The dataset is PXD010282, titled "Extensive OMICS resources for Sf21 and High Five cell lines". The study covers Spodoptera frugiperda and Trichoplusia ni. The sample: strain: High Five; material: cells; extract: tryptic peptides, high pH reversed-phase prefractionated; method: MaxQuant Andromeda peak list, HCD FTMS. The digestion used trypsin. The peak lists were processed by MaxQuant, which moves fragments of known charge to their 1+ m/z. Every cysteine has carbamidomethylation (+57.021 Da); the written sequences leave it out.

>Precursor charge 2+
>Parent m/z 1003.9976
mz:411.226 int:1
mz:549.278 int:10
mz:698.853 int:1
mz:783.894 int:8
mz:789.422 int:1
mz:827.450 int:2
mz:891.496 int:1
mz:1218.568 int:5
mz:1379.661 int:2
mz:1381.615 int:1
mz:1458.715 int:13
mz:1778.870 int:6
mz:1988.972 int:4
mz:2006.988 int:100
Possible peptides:
#1 LRENLYPTLGGEDGPYGR [60%]
Observed mass: 2005.981 Da
Matched peaks:
m/z 549.28: y5
m/z 789.42: b6
m/z 1218.57: y12
m/z 1458.72: b13
m/z 2006.99: p